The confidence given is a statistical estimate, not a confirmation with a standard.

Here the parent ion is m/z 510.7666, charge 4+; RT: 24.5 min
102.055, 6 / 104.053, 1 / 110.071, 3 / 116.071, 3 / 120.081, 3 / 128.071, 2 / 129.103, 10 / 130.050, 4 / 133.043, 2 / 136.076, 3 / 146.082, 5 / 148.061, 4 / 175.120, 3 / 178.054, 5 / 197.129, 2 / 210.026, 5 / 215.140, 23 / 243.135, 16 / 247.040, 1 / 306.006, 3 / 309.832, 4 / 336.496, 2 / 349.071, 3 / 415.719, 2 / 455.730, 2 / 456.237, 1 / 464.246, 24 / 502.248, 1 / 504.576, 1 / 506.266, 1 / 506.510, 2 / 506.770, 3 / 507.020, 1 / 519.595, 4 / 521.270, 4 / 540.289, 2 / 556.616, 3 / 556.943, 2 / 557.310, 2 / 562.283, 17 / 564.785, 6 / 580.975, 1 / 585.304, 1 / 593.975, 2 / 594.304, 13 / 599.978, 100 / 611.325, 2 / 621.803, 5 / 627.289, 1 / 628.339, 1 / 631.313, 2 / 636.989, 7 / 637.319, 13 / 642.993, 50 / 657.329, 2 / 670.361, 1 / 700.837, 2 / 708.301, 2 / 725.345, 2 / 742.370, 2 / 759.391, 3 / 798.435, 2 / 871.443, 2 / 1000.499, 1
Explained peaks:
102.06	imm. E
104.05	imm. M
175.12	y1
215.14	a2
243.14	b2
309.83	y8 3+
415.72	y7 2+
455.73	y8-NH3 2+
456.24	MAPR internal
464.25	y8 2+
506.27	prec-H2O 4+
506.51	prec-NH3 4+
519.60	y14 3+
521.27	y9 2+
540.29	y4-NH3
557.31	y4
562.28	y15 3+
564.79	y10 2+
599.98	y16 3+
611.33	y5-NH3
621.80	y11 2+
642.99	y17 3+
657.33	y12 2+
700.84	y13 2+
742.37	b14 2+
759.39	y6
798.44	b7
Leading candidate: LELQRSANSNPAMAPRER [almost certain, 99%]
Molecular formula: C83H142N30O28S
Calculated monoisotopic mass: 2039.0331 Da
Precursor error: +2.1 ppm
Intensity explained: 70%

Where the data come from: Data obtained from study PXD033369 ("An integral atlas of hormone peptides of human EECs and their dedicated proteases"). Sample from Homo sapiens. The sample: genotype: wild type. Sample preparation did not include digestion with a protease. The instrument in this experiment was Orbitrap Exploris 480.